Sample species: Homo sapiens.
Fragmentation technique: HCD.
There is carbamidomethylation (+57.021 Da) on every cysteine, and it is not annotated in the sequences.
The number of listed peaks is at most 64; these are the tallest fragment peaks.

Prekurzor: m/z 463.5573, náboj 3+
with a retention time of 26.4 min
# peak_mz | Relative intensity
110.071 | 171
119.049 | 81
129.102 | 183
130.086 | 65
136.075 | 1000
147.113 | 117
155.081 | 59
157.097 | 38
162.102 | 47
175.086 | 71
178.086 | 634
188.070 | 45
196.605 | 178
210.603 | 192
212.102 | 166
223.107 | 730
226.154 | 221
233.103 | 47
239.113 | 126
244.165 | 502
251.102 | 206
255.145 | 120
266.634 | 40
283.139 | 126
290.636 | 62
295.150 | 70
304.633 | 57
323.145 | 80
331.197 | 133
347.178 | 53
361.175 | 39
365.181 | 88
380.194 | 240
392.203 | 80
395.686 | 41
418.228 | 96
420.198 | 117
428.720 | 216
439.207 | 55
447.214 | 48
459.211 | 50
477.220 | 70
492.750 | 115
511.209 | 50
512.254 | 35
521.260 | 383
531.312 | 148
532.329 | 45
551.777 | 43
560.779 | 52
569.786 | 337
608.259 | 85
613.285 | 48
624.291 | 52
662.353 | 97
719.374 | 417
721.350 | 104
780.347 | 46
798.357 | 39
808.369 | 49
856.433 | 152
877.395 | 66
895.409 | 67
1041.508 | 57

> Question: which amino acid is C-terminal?
That is lysine (K).

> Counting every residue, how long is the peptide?
Residues: 14.

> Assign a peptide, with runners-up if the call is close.
YSPGGAHGMLSSPK
Confidence: confident, 99%

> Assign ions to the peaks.
110.071: immonium H | 129.102: y1-H2O | 130.086: y1-NH3 | 136.075: immonium Y | 147.113: y1 | 155.081: int. PG | 157.097: y3-H2O^2+ | 212.102: int. PGG | 223.107: a2 | 226.154: y2-H2O | 244.165: y2 | 251.102: b2 | 283.139: int. PGGA | 323.145: int. GGAH | 331.197: y3 | 380.194: y12^3+ | 418.228: y4 | 420.198: int. PGGAH | 428.720: y8^2+ | 477.220: b10-H2O^2+ | 492.750: y10^2+ | 512.254: y11-H2O^2+ | 521.260: y11^2+ | 531.312: y5 | 560.779: y12-H2O^2+ | 569.786: y12^2+ | 662.353: y6 | 719.374: y7 | 856.433: y8 | 1041.508: y11